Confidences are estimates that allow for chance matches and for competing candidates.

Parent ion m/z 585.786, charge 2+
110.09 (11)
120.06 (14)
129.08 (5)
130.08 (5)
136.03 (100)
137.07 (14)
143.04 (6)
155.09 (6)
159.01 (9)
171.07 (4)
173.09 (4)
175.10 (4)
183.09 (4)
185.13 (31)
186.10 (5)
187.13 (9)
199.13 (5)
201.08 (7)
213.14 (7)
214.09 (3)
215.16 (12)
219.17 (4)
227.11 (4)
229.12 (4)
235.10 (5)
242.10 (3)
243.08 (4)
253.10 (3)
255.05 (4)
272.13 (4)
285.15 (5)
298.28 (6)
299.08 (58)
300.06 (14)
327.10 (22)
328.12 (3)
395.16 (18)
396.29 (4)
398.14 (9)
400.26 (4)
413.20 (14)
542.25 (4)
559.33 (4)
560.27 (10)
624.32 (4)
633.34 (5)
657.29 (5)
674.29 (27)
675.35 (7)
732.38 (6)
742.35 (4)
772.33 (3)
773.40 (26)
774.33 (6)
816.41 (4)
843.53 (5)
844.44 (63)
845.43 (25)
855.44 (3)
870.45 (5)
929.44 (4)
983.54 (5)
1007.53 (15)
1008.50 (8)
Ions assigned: 185.13 y1, 413.20 y3, 560.27 y4, 674.29 y5, 773.40 y6, 844.44 y7, 1007.53 y8, 327.10 b2, 398.14 b3, 855.44 b7, 395.16 y3-H2O, 542.25 y4-H2O, 657.29 y5-NH3, 299.08 a2, 120.06 imm(F), 396.29 y3-H2O+i, 675.35 y5+i, 774.33 y6+i, 845.43 y7+i, 1008.50 y8+i
Match: YYAVNFPMR[Label:13C(6)15N(4)], high, 99%
PTMs: a heavy SILAC label on R9; Molecular formula: C49[13C]6H77N9[15N]4O13S; Protein: Histone deacetylase 2 (HDAC2, Q92769); Protein positions: 222-230; Species: Homo sapiens; Measured neutral mass: 1169.557 Da; Residues whose order the peaks leave open: none

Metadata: The sample under study is from Homo sapiens. Note that the instrument was Orbitrap Fusion. Fragment masses are of low resolution, good to about 0.5 m/z.